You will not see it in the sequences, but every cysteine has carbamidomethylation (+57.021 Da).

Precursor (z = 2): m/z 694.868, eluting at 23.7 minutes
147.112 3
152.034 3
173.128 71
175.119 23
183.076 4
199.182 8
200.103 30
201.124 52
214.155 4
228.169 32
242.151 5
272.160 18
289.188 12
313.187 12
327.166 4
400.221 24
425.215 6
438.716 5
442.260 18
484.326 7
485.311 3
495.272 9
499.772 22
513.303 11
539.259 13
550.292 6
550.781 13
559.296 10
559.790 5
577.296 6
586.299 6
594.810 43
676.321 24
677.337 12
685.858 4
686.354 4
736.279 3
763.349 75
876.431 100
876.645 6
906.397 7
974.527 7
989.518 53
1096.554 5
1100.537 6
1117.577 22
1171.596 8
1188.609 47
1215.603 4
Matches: {"TVAQIISHNSYR": 0.99}
Elemental formula: C60H97N19O19
Calculated monoisotopic mass: 1387.7208 Da
Bonds covered: 9 of 11
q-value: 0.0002
Species: Equus caballus
Precursor neutral mass: 1387.721 Da
Residues whose order the peaks leave open: T1-V2, S10-Y11
Assignments:
ion	m/z
y7	876.431
y6	763.349
a2	173.128
y8	989.518
b2	201.124
y10	1188.609
y10++	594.810
internal-AQ	200.103
b4	400.221
y5	676.321
y1	175.119
y9	1117.577
b3	272.160
y4	539.259
y9-NH3++	550.781
internal-AQI	313.187
b5	513.303
y9++	559.296
y10-NH3	1171.596
y9-H2O++	550.292
y10-NH3++	586.299
y3	425.215
y7++	438.716
internal-QI	242.151
parent-NH3++	686.354
parent-H2O++	685.858
internal-QI-CO	214.155
a5	485.311

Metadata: The sample comes from Equus caballus. The sample: material: spermatozoa (semen pellet). Protease used: trypsin. Precursors were fragmented using HCD; instrument: Q Exactive HF.